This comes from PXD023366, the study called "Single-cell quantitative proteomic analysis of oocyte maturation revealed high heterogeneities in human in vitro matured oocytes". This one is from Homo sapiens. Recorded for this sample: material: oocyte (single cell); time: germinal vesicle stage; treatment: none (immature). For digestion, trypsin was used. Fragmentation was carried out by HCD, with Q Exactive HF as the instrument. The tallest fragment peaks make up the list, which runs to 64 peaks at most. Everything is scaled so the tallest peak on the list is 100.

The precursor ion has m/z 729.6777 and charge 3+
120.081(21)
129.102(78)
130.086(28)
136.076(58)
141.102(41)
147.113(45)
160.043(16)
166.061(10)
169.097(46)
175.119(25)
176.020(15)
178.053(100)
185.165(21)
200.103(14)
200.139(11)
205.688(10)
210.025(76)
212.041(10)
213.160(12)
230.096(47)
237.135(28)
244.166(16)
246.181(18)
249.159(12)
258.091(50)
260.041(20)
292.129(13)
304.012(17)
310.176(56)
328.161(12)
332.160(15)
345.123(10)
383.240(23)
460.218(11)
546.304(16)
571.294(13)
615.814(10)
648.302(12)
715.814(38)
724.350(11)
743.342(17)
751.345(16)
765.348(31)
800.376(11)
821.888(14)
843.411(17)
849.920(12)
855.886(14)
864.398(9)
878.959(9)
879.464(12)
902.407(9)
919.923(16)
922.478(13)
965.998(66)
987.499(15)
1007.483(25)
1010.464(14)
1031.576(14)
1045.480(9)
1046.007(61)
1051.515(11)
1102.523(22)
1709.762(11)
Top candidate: PAYQQYQDAANNLREDYK (confident, 99%)
Formula: C95H139N27O33 | Theoretical neutral mass: 2186.0029 Da | Error: +3.8 ppm | Explained intensity: 30% | Backbone bonds with an ion: 9 of 17 | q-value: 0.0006 | Observed mass: 2186.011 Da | Cleavage: one end was not made by the enzyme | Order not fixed by the main ion series: Q7-A10, N11-D16
Ion assignments: 147.11 y1, 310.18 y2, 1051.52 y8, 800.38 y13²⁺, 864.40 y14²⁺, 1045.48 y17²⁺, 169.10 b2, 332.16 b3, 460.22 b4, 751.35 b6, 129.10 y1-H2O, 130.09 y1-NH3, 855.89 y14-NH3²⁺, 919.92 y15-NH3²⁺, 141.10 a2, 136.08 immonium Y